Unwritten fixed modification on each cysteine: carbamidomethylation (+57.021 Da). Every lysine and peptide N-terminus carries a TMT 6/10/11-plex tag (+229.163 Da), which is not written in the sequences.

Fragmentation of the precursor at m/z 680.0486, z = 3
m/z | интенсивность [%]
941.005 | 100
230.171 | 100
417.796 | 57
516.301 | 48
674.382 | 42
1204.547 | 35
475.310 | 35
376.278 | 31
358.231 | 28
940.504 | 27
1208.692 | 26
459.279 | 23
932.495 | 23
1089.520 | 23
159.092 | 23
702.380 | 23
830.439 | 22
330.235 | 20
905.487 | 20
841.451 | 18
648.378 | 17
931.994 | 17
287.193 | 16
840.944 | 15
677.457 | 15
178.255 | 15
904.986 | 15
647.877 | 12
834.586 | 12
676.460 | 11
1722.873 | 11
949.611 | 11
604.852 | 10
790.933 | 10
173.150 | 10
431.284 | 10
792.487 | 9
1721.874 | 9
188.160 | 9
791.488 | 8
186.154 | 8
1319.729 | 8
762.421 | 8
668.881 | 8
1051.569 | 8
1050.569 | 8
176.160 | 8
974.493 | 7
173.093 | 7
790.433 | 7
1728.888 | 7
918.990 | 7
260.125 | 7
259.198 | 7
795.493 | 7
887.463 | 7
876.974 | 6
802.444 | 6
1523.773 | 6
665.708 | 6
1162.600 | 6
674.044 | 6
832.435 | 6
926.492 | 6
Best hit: GATGWQGSDDTKK - secure, 99%
Backbone bonds with an ion: 11 of 12; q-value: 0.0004
Ion assignments:
- 159.092: immonium W
- 173.093: int. AT
- 230.171: cleaved tag
- 259.198: a_1
- 287.193: b_1
- 330.235: a_2
- 358.231: b_2
- 376.278: y_1
- 417.796: y_3^2+
- 431.284: a_3
- 459.279: b_3
- 475.310: y_4^2+
- 516.301: b_4
- 604.852: y_7^2+
- 668.881: y_8^2+
- 674.044: parent-H2O^3+
- 674.382: a_5
- 702.380: b_5
- 790.433: y_10^2+
- 790.933: y_10^2+ isotope
- 802.444: a_6
- 830.439: b_6
- 832.435: y_11-NH3^2+
- 834.586: y_3
- 887.463: b_7
- 949.611: y_4
- 974.493: b_8
- 1089.520: b_9
- 1204.547: b_10
- 1208.692: y_7
- 1319.729: y_8-NH3

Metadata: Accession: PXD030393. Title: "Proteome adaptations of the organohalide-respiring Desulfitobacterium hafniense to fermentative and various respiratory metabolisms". Organism(s): Desulfitobacterium hafniense DCB-2. Sample conditions: strain: DCB-2; material: cells; extract: OFF-Gel peptide fraction; fraction: 06. The peptides come from proteins digested with trypsin. For these measurements the instrument was Orbitrap Fusion Lumos and fragmentation was done by HCD.